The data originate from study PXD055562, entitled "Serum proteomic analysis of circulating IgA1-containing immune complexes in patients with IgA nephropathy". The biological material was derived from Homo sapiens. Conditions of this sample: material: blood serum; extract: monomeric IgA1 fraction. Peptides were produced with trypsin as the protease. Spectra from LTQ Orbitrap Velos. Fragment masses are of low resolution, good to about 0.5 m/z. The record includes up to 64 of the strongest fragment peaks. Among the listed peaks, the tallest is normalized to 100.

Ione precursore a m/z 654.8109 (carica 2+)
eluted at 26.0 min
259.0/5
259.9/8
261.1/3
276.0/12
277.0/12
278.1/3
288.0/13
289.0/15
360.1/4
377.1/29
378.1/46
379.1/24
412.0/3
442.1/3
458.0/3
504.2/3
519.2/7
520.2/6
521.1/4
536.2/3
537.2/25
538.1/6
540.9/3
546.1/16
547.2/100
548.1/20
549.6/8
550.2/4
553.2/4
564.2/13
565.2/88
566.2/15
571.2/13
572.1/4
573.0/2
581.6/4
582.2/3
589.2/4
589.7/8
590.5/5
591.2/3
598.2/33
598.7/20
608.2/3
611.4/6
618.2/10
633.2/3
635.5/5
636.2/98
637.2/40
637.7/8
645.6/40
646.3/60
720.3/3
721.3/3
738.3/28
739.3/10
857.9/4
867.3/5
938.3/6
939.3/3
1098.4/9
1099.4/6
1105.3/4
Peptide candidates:
#1 LPGCAEPWNHGK | confident, 99%
Chemical formula: C58H85N17O16S
Monoisotopic mass: 1307.6081 Da
Share of listed intensity explained: 19%
Backbone bonds with an ion: 6 of 11
Protein match: Immunoglobulin heavy constant alpha 1 (IGHA1, P01876)
Organism: Homo sapiens
Labelled peaks:
738.3 y6
867.3 y7 +E
938.3 y8 +A
1098.4 y10 +GC
549.6 y10(2+)
598.2 y11(2+) +P
442.1 b5
571.2 b6 +E
1105.3 b10
720.3 y6-H2O
553.2 b6-H2O
645.6 parent-H2O(2+)
572.1 b6+i
739.3 y6+i
939.3 y8+i
1099.4 y10+i